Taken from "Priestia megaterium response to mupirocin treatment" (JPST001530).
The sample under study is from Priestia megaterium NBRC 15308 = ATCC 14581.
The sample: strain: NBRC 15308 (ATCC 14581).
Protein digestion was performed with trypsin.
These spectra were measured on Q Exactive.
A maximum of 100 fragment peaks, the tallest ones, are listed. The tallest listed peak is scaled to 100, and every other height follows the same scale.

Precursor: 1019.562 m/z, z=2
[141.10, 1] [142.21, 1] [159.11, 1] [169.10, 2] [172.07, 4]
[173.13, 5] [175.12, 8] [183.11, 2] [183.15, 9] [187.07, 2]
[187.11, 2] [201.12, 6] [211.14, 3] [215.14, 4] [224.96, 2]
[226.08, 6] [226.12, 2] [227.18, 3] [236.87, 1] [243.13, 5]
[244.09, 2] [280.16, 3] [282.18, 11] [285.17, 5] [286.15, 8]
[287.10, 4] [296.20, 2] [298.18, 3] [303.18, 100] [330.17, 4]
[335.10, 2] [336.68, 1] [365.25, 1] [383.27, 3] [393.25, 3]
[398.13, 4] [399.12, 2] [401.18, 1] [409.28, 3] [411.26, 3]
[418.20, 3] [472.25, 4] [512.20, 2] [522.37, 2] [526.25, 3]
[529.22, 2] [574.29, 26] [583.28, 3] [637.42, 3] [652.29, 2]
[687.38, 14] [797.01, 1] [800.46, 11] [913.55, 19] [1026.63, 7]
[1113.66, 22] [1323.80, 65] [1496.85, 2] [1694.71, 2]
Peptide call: VSLENGDPISILLLGVDQR, probability 0.99
Chemical formula: C89H152N24O30
Calculated mass: 2037.1106 Da
Matched intensity: 89%
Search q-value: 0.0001
Protein: Polyisoprenyl-teichoic acid--peptidoglycan teichoic acid transferase TagU (lytR, A0A0B6AJ04)
Order not shown by the fragments: V1-S2, L3-D7, P8-I9, G15-V16
Peak assignments: 159.11 a2, 169.10 b2-H2O, 172.07 int(NG), 173.13 int(SL-CO), 175.12 y1, 183.11 int(SL-H2O), 183.15 int(PI-CO), 187.11 b2, 201.12 int(SL), 211.14 int(PI), 215.14 int(LE-CO), 226.08 int(EN-H2O), 227.18 int(IL), 243.13 int(LE), 244.09 int(EN), 280.16 int(PIS-H2O), 282.18 b3-H2O, 285.17 y2-H2O, 286.15 y2-NH3, 287.10 int(NGD), 298.18 int(PIS), 303.18 y2, 330.17 int(SLE), 401.18 y3-NH3, 411.26 int(PISI), 418.20 y3, 526.25 b5-NH3, 574.29 y5, 583.28 b6-NH3, 637.42 int(PISILL), 687.38 y6, 800.46 y7, 913.55 y8, 1026.63 y9, 1113.66 y10, 1323.80 y12